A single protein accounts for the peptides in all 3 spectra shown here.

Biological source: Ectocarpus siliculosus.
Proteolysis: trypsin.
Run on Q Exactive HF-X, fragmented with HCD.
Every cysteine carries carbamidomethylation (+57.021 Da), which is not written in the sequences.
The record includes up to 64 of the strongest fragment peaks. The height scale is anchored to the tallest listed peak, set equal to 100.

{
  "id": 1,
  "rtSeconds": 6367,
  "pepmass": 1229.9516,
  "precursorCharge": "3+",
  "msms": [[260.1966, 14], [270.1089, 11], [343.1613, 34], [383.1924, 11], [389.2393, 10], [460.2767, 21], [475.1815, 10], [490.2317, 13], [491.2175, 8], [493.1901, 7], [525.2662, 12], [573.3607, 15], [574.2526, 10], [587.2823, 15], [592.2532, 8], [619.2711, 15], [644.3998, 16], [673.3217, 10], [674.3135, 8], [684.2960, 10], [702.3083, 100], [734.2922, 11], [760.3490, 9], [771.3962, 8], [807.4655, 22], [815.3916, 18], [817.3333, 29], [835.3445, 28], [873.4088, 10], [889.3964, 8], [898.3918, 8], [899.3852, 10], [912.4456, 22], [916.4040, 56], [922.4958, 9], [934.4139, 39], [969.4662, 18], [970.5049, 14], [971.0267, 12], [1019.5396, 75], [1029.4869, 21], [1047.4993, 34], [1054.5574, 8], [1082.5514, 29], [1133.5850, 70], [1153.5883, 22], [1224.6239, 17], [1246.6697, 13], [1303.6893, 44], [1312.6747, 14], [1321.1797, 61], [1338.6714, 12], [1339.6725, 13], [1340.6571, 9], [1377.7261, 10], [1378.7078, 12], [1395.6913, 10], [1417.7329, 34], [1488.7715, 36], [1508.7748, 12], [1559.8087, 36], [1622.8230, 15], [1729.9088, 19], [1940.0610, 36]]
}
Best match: DQVFEDTVIPGDLGFDPLGLAANGINPDYALAELK (confidence 99%)
Matched peaks:
| m/z | ion |
|---|---|
| 260.1966 | y2 |
| 270.1089 | int PGD |
| 343.1613 | b3 |
| 383.1924 | int IPGD |
| 389.2393 | y3 |
| 460.2767 | y4 |
| 490.2317 | b4 |
| 491.2175 | int VFED |
| 493.1901 | int FEDT |
| 573.3607 | y5 |
| 587.2823 | int PGDLGF |
| 619.2711 | b5 |
| 644.3998 | y6 |
| 734.2922 | b6 |
| 771.3962 | y15-H2O^2 |
| 807.4655 | y7 |
| 817.3333 | b7-H2O |
| 835.3445 | b7 |
| 916.4040 | b8-H2O |
| 922.4958 | y8 |
| 934.4139 | b8 |
| 1019.5396 | y9 |
| 1029.4869 | b9-H2O |
| 1047.4993 | b9 |
| 1133.5850 | y10 |
| 1246.6697 | y11 |
| 1303.6893 | y12 |
| 1312.6747 | y26-NH3^2 |
| 1321.1797 | y26^2 |
| 1377.7261 | y27^2 |
| 1417.7329 | y13 |
| 1488.7715 | y14 |
| 1559.8087 | y15 |
| 1729.9088 | y17 |
| 1940.0610 | y19 |

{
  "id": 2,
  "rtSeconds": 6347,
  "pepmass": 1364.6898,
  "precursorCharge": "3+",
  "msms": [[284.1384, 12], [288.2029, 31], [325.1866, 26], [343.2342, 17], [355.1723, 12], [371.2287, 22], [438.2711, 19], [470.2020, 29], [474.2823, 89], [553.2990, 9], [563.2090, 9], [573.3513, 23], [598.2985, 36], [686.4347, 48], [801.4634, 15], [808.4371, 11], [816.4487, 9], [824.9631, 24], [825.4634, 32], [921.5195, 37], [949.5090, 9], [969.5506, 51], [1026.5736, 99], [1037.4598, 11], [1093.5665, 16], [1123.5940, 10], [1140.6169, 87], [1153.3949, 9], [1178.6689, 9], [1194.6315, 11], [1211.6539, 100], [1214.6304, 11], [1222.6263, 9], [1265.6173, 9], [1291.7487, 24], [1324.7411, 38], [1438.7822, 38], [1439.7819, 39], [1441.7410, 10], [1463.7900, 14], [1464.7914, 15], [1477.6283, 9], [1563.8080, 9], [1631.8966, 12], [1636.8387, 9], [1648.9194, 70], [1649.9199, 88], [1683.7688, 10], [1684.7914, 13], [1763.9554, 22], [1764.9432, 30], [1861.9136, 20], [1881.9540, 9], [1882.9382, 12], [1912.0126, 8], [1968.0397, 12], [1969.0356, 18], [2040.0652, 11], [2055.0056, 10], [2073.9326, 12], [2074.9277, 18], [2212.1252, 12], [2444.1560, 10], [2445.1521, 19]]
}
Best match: SVALPWADKPLIGDGDM[+15.9949]VGDAGFDPLNLANGPADLVWLR (confidence 99%)
Matched peaks:
| m/z | ion |
|---|---|
| 284.1384 | int PW |
| 288.2029 | y2 |
| 325.1866 | int PLN |
| 343.2342 | a4 |
| 371.2287 | b4 |
| 438.2711 | int PLNL |
| 470.2020 | int PWAD |
| 474.2823 | y3 |
| 553.2990 | int PLIGDG |
| 573.3513 | y4 |
| 598.2985 | int PWADK |
| 686.4347 | y5 |
| 801.4634 | y6 |
| 816.4487 | y15-NH3^2 |
| 824.9631 | y15^2 |
| 825.4634 | y15^2 M+1 |
| 969.5506 | y8 |
| 1026.5736 | y9 |
| 1123.5940 | y10-NH3 |
| 1140.6169 | y10 |
| 1178.6689 | b11 |
| 1194.6315 | y11-NH3 |
| 1211.6539 | y11 |
| 1291.7487 | b12 |
| 1324.7411 | y12 |
| 1438.7822 | y13 |
| 1439.7819 | y13 M+1 |
| 1463.7900 | b14 |
| 1464.7914 | b14 M+1 |
| 1631.8966 | y15-NH3 |
| 1648.9194 | y15 |
| 1649.9199 | y15 M+1 |
| 1763.9554 | y16 |
| 1881.9540 | b18 |
| 1968.0397 | y18 |
| 1969.0356 | y18 M+1 |
| 2444.1560 | b24 |
| 2445.1521 | b24 M+1 |

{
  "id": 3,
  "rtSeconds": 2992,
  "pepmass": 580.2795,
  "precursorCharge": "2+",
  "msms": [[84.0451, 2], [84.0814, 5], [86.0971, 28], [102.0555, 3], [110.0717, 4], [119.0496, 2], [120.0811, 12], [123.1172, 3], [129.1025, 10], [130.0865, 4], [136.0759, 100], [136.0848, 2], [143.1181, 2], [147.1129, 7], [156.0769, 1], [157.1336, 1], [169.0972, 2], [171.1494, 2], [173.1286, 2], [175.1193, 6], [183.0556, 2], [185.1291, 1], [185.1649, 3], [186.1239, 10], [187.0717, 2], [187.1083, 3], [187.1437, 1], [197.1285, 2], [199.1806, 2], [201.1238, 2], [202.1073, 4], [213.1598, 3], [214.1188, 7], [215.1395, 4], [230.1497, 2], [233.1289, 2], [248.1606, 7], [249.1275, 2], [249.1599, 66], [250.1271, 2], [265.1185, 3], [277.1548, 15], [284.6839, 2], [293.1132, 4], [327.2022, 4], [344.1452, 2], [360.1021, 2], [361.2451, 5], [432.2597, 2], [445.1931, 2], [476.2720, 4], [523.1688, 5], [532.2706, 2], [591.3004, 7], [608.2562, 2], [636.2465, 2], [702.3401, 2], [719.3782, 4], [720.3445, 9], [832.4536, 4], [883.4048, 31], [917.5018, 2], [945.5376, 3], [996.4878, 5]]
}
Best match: YLYEDDLTK (confidence 99%)
Matched peaks:
| m/z | ion |
|---|---|
| 84.0451 | Imm-E-H2O |
| 84.0814 | Imm-K-NH3 |
| 86.0971 | Imm-L/I |
| 102.0555 | Imm-E |
| 129.1025 | y1-H2O |
| 130.0865 | y1-NH3 |
| 136.0759 | Imm-Y |
| 147.1129 | y1 |
| 187.1437 | int LT-CO |
| 197.1285 | int LT-H2O |
| 215.1395 | int LT |
| 230.1497 | y2-H2O |
| 248.1606 | y2 |
| 249.1599 | a2 |
| 265.1185 | int YE-CO |
| 277.1548 | b2 |
| 293.1132 | int YE |
| 344.1452 | int DDL |
| 360.1021 | int EDD |
| 361.2451 | y3 |
| 445.1931 | int DDLT |
| 476.2720 | y4 |
| 523.1688 | int YEDD |
| 591.3004 | y5 |
| 720.3445 | y6 |
| 883.4048 | y7 |
| 996.4878 | y8 |

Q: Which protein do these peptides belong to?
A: Light harvesting complex protein (LHCP28, D7FPU7).

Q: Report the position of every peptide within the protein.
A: SVALPWADKPLIGDGDMVGDAGFDPLNLANGPADLVWLR (53-91), YLYEDDLTK (169-177), DQVFEDTVIPGDLGFDPLGLAANGINPDYALAELK (205-239).

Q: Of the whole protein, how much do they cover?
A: 83 of 272 residues covered (31%).